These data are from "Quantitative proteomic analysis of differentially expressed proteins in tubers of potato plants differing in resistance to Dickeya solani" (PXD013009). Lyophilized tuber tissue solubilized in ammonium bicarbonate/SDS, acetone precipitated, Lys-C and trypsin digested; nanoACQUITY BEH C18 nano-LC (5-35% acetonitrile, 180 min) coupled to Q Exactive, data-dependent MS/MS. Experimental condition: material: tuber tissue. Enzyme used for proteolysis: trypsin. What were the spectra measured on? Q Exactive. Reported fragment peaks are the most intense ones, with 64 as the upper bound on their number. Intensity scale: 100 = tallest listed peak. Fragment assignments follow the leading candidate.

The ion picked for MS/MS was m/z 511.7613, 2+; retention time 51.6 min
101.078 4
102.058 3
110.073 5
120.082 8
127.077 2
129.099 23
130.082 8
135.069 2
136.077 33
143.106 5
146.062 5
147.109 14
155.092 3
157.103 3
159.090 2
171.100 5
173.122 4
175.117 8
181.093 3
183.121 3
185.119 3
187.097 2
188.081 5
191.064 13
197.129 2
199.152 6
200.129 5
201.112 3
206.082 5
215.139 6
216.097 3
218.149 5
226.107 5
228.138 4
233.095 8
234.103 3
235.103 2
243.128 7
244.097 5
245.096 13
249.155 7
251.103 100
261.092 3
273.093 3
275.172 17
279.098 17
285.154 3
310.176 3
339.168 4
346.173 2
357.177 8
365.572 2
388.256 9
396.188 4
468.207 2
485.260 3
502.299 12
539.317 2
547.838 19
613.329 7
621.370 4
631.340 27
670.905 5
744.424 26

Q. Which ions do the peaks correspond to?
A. 136.077 Y immonium, 218.149 y2+, 251.103 a2+, 275.172 y3+, 279.098 b2+, 285.154 internal NLG, 339.168 internal IEN-H2O, 357.177 internal IEN, 388.256 y4+, 502.299 y5+, 613.329 y6-H2O+, 631.340 y6+, 744.424 y7+

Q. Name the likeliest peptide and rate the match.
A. DYIENLGAK
Confidence: very strong, 99%

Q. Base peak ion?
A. The peak at m/z 251.103 is a2+: the first 2 residues (DY), charge 1+, minus CO.

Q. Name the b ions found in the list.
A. b2.